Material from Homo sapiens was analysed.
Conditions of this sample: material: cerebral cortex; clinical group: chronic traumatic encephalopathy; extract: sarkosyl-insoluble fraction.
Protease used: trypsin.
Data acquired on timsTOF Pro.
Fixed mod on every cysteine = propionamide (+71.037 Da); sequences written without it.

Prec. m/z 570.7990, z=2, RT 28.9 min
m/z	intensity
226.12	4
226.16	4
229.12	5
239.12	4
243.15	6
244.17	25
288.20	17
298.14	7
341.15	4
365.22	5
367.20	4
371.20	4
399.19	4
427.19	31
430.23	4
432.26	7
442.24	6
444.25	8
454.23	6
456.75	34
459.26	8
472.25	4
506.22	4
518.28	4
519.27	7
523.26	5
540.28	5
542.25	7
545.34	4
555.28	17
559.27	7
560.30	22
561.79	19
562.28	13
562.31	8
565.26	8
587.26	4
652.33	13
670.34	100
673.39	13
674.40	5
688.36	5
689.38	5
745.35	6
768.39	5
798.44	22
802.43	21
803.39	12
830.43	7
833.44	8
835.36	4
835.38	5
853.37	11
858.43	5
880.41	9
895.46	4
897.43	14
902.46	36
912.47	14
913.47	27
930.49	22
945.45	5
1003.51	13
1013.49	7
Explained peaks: 244.17 y2 | 444.25 y4 | 670.34 y6 | 798.44 y7 | 912.47 y8 | 456.75 y8^2+ | 229.12 b2 | 768.39 b7 | 897.43 b8 | 226.16 y2-18 | 555.28 y5-18 | 652.33 y6-18 | 895.46 y8-17 | 454.23 b4-17 | 880.41 b8-17 | 561.79 precursor-18^2+ | 562.28 precursor-17^2+ | 298.14 int PEA | 427.19 int PEAE
Assignment: DLNKPEAEPK
Confidence: 0.99
Error: +1.0 ppm
Backbone bonds with an ion: 6 of 9
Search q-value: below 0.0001
Organism: Homo sapiens
Residues the ladder does not order: D1-L2, P5-E6, P9-K10